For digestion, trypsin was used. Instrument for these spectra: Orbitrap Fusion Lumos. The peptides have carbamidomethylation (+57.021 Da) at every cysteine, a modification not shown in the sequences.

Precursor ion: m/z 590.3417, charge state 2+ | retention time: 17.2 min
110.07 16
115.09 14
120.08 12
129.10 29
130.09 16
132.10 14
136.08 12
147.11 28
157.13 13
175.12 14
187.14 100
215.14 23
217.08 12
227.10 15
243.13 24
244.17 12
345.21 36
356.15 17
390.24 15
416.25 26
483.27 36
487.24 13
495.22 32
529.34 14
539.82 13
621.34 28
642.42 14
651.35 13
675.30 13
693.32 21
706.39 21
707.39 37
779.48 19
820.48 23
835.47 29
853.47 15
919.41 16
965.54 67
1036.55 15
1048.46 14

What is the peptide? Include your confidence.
{"TIGEHLLAPTK": "99%"}

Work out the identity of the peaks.
110.07 immonium H, 129.10 y1-18, 130.09 y1-17, 147.11 y1, 187.14 a2, 215.14 b2, 244.17 a3, 345.21 y3, 390.24 y7(2+), 416.25 y4, 483.27 y9(2+), 529.34 y5, 539.82 y10(2+), 642.42 y6, 651.35 b6, 779.48 y7, 835.47 b8, 965.54 y9

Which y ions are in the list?
y1, y3, y4, y5, y6, y7, y9 and y10.